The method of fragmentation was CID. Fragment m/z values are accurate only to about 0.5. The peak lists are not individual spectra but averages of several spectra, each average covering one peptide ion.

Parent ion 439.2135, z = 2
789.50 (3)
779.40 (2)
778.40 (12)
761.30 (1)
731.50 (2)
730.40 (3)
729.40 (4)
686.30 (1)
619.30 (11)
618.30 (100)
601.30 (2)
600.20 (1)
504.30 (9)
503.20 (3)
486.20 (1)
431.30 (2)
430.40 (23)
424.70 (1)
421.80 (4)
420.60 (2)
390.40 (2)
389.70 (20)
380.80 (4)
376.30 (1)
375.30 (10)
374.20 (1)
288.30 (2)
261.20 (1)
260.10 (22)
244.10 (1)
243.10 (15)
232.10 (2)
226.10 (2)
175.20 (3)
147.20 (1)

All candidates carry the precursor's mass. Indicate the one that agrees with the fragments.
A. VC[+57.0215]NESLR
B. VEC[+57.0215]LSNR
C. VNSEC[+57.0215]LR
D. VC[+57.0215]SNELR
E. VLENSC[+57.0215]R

Selected: A, VC[+57.0215]NESLR.

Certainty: 0.99
Assignments:
- y1+, 175.20
- a2+, 232.10
- b2-NH3+, 243.10
- b2+, 260.10
- b3+, 374.20
- y3+, 375.30
- y3+ isotope, 376.30
- y6-H2O++, 380.80
- y6++, 389.70
- precursor-H2O++, 430.40
- b4+, 503.20
- y4+, 504.30
- y5-NH3+, 601.30
- y5+, 618.30
- y5+ isotope, 619.30
- y6+, 778.40
- y6+ isotope, 779.40